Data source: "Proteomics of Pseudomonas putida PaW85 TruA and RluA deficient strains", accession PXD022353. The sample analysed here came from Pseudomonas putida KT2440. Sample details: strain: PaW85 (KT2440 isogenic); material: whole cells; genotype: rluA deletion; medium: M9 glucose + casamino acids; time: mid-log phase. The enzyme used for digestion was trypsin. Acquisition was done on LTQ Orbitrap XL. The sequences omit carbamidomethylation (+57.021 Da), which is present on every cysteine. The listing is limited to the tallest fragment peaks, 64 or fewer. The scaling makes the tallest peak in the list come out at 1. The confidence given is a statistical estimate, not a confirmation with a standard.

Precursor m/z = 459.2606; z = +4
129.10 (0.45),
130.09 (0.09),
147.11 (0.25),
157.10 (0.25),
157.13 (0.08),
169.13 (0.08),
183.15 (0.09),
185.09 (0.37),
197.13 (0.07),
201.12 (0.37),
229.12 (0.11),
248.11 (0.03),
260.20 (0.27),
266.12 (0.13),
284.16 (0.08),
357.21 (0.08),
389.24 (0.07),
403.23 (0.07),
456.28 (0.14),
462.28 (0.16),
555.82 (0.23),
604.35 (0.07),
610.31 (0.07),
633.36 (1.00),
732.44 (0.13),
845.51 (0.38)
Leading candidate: KVEVNGPGAHPLFVELK
Certainty: 99%
PTMs: none
Calculated monoisotopic mass: 1833.0149 Da
Bonds covered: 8 of 16
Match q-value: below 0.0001
Stretches of unproven order: K1-E3, N5-G6, G8-H10, P11-V14
Ion assignments:
m/z 129.10: y1-H2O
m/z 130.09: y1-NH3
m/z 147.11: y1
m/z 260.20: y2
m/z 266.12: internal GAH
m/z 357.21: b3
m/z 389.24: y3
m/z 403.23: y11+++
m/z 456.28: b4
m/z 555.82: y10++
m/z 604.35: y11++
m/z 610.31: b6-NH3
m/z 845.51: y7